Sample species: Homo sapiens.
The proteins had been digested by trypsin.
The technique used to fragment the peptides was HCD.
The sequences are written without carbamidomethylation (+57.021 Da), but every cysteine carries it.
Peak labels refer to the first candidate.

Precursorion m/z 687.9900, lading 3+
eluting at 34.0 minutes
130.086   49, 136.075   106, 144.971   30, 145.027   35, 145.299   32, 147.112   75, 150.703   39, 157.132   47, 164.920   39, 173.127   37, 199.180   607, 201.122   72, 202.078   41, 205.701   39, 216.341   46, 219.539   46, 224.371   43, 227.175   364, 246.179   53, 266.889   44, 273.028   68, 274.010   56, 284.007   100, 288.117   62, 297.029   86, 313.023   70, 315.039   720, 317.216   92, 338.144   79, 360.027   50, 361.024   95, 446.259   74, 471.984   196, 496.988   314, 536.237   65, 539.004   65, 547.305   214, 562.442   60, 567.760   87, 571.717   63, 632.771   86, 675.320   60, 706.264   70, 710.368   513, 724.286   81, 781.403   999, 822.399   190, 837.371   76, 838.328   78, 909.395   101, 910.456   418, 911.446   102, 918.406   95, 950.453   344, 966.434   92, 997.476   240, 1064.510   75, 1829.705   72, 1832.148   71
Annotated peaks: y1-NH3 (130.086); imm(Y) (136.075); y1 (147.112); a2 (199.180); b2 (227.175); y2 (246.179); internal-SEA (288.117); y3 (317.216); internal-EAH (338.144); y4 (446.259); y5 (547.305); b10-H2O^2 (567.760); b11-NH3^2 (632.771); y6 (710.368); y7 (781.403); b7 (822.399); y16-H2O^2 (909.395); y8 (910.456); y16^2 (918.406); b8 (950.453); y17-NH3^2 (966.434); y9 (997.476)
Candidate: LLEAHEEQN[+0.9840]SEAYTEAVK (confidence 90%)
Modified residues: deamidation on N9
Calculated mass: 2060.9538 Da
Mass error: -2.7 ppm
Intensity explained: 60%
Backbone bonds with an ion: 12 of 17
Protein match: Beta-soluble NSF attachment protein (NAPB, Q9H115)
Precursor neutral mass: 2060.948 Da
Order not fixed by the main ion series: E3-E7